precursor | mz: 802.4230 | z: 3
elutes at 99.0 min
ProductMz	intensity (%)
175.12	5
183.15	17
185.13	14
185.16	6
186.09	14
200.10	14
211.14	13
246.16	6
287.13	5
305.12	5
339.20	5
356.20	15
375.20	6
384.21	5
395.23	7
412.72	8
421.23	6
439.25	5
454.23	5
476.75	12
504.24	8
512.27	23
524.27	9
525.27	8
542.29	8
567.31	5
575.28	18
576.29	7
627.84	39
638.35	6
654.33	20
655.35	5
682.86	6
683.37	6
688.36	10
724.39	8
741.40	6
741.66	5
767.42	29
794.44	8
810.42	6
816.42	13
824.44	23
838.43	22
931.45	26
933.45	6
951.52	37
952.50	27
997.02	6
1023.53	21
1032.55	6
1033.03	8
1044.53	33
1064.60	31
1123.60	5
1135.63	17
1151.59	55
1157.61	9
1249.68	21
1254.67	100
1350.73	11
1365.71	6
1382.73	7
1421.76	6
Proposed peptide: (carb)-VGRPSNIGQAQPIIDQLAEEAR
Match confidence: confident, 99%
Modified residues: carbamylation on the N-terminus; Calculated monoisotopic mass: 2404.2459 Da; Share of listed intensity explained: 73%; Bond coverage: 18 of 21; From protein: Poly(U)-binding-splicing factor PUF60 (PUF60, Q9UHX1); Organism: Homo sapiens; Neutral mass: 2404.247 Da; Residues the ladder does not order: V1-G2, P4-N6
Peak assignments: y11 (1254.67); b11 (1151.59); y11^2 (627.84); b18^2 (951.52); y9 (1044.53); b7 (767.42); b9 (952.50); y8 (931.45); b10^2 (512.27); b8 (824.44); b10 (1023.53); b6 (654.33); y5 (575.28); internal-PI-CO (183.15); b3 (356.20); internal-GQ (186.09); internal-LA (185.13); b2 (200.10); y7 (816.42); internal-PI (211.14); b9^2 (476.75); y6 (688.36); y10 (1157.61); b8^2 (412.72); y4 (504.24); y12 (1382.73); y2 (246.16); y12-NH3 (1365.71); y12-H2O^2+i (683.37); y12-H2O^2 (682.86); y3 (375.20); internal-QPI (339.20); b7^2 (384.21); y1 (175.12); internal-PIID (439.25); a11 (1123.60)

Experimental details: The specimen is from Homo sapiens. The study identifies SUMO-2 target proteins whose SUMOylation changes under replication stress in human cells. U2OS cells expressing His10-SUMO-2 were treated with hydroxyurea for 0, 2 or 24 hours, with parental U2OS cells as purification control, in five biological replicates; a site-specific approach mapped SUMO-2 acceptor lysines. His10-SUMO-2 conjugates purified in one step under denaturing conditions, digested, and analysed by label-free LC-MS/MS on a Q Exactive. Conditions of this sample: strain: U2OS; treatment: hydroxyurea; time: 24 h; extract: His10-SUMO-2 conjugate purification (denaturing). The peptides result from digestion with trypsin. Fragmentation: HCD.